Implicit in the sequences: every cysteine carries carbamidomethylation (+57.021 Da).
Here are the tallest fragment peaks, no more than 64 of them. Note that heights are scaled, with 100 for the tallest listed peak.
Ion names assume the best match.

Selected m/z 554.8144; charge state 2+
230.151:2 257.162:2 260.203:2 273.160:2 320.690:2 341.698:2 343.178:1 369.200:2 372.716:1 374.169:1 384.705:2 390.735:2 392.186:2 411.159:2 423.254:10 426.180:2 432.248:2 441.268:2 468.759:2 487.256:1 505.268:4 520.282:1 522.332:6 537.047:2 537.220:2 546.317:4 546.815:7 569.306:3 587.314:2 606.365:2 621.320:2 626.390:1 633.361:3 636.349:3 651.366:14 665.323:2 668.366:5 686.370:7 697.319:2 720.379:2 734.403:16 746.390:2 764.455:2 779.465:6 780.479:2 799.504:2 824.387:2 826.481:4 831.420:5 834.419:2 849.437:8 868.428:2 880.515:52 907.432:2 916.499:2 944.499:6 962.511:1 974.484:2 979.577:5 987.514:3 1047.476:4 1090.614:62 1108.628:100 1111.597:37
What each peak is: {"423.25": "y3", "432.25": "y7-NH3++", "505.27": "internal EVYL", "522.33": "y4", "587.31": "b5", "633.36": "y5-H2O", "651.37": "y5", "668.37": "b6-H2O", "686.37": "b6", "779.47": "y6", "831.42": "b7-H2O", "849.44": "b7", "880.52": "y7", "944.50": "b8-H2O", "962.51": "b8", "979.58": "y8", "1108.63": "prec"}
Sequence: EVTKEVYLK, probability 0.99
PTMs: none
Calculated monoisotopic mass: 1107.6176 Da
Precursor mass error: -3.0 ppm
Share of listed intensity explained: 53%
Backbone bonds with an ion: 8 of 8
Precursor neutral mass: 1107.614 Da
Order not shown by the fragments: none

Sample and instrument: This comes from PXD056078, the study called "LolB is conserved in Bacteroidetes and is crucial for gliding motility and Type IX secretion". The sample under study is from Flavobacterium johnsoniae. The protease here was trypsin. Instrument of acquisition: timsTOF Pro.